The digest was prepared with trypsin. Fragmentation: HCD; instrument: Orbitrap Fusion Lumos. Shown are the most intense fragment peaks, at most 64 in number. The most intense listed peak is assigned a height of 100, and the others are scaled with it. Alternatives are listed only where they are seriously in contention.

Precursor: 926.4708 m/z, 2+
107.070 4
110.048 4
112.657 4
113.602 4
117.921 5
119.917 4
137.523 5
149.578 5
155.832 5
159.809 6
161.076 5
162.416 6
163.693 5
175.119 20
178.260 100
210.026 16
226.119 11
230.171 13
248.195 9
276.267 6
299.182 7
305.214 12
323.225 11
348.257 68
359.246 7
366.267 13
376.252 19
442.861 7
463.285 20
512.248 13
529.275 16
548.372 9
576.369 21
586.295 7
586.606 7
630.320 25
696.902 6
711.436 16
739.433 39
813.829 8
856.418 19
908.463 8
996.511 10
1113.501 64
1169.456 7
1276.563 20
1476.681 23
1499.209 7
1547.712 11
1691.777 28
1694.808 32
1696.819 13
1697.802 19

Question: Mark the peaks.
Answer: y1 (175.119); PQ internal (226.119); intact tag (305.214); a1 (348.257); b1 (376.252); b2 (463.285); y4-NH3 (512.248); y4 (529.275); a3 (548.372); b3 (576.369); y5 (630.320); a4 (711.436); b4 (739.433); y7 (856.418); b6 (996.511); y9 (1113.501); y10 (1276.563); y12 (1476.681)

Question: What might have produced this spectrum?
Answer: (tmtpro)-ASLYPC(cam)PETPQER (confident, 99%)